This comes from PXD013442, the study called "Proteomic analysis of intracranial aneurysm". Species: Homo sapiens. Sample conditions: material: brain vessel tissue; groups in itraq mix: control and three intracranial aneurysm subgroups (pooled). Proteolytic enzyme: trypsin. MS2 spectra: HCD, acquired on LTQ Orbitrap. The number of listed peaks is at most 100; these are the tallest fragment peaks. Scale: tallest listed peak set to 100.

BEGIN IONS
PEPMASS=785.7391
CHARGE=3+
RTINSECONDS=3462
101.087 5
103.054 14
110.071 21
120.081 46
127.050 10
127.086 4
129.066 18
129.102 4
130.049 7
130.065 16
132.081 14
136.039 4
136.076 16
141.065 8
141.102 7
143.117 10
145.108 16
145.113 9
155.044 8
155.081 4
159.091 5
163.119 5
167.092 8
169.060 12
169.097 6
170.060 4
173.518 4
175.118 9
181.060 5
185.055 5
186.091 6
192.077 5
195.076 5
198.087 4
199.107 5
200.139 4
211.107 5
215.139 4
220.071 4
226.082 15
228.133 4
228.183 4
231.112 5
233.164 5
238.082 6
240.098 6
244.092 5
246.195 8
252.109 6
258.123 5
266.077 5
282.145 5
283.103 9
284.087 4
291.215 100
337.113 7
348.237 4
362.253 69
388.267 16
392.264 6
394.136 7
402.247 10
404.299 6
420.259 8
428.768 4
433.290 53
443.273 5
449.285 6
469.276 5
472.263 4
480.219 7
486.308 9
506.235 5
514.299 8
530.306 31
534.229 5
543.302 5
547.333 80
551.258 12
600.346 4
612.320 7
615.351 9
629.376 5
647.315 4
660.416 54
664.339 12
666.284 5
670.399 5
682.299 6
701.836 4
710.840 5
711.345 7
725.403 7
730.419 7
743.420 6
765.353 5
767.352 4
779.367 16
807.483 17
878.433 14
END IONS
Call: LGEHNIDVLEGNEQFINAAK[iTRAQ4plex]
Conf.: almost certain, 99%
Modifications: an iTRAQ 4-plex tag on K20; Mass error: -1.4 ppm; Source protein: Trypsin (P00761); Location: 58-77; Precursor neutral mass: 2354.195 Da; Residues the ladder does not order: L1-N5, L9-E13
Annotation:
110.07,imm H
120.08,imm F
143.12,a2
145.11,whole tag
200.14,int. NI-CO
226.08,int. NE-H2O
228.13,int. NI
244.09,int. NE
252.11,int. HN
282.15,b3-H2O
291.22,y1
362.25,y2
433.29,y3
480.22,int. HNID
530.31,y4-NH3
534.23,b5-NH3
547.33,y4
551.26,b5
647.32,b6-NH3
660.42,y5
664.34,b6
701.84,b13-H2O++
710.84,b13++
711.35,b13++ 13C
779.37,b7
807.48,y6
878.43,b8